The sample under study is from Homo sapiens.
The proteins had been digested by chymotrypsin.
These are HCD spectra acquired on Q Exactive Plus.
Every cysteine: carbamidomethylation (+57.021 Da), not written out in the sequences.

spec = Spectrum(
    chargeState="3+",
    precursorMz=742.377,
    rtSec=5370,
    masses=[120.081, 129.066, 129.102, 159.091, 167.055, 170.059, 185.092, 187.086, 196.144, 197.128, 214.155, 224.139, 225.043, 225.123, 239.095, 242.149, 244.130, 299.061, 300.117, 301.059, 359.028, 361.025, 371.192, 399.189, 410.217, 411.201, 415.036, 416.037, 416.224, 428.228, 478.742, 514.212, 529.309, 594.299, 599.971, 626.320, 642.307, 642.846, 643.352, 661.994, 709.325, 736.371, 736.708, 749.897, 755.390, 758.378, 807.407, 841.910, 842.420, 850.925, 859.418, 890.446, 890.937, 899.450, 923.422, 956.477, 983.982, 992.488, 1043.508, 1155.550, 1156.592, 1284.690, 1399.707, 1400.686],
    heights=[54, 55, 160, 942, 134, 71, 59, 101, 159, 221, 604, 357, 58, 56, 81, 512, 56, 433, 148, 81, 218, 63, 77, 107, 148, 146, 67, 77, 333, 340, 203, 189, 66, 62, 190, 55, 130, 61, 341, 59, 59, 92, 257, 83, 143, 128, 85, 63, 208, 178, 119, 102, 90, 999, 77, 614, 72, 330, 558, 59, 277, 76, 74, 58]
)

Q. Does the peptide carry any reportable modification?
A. No modifications to list.

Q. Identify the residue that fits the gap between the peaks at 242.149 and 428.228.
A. The observed gap, 186.079, agrees with the residue mass of tryptophan (W), 186.079.

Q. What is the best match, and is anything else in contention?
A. QLWPSDVDKLSPTDNLPRGS
How sure: confident, 99%

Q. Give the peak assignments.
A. {"y17^2": 899.450, "Imm-W": 159.091, "y9": 956.477, "a2": 214.155, "y10": 1043.508, "b2": 242.149, "b2-H2O": 224.139, "y6": 643.352, "b3": 428.228, "y4": 416.224, "y18^2": 992.488, "y11": 1156.592, "y9^2": 478.742, "y17^3": 599.971, "PSDVD internal": 514.212, "y16^2": 850.925, "PSD internal": 300.117, "b3-H2O": 410.217, "b3-NH3": 411.201, "PSDVDK internal": 642.307, "y7": 758.378, "y8": 859.418, "PSDV internal": 399.189, "y17-H2O^2": 890.446, "prec-H2O^3": 736.371, "y17-NH3^2": 890.937, "y15^2": 807.407, "y14^2": 749.897, "b8-H2O": 923.422, "y12": 1284.690, "y13": 1399.707, "y18-NH3^2": 983.982, "y5": 529.309, "b5-H2O": 594.299, "y12^2": 642.846, "y18^3": 661.994, "b6-H2O": 709.325, "PS internal": 185.092, "b2-NH3": 225.123, "DK internal": 244.130, "y6-NH3": 626.320}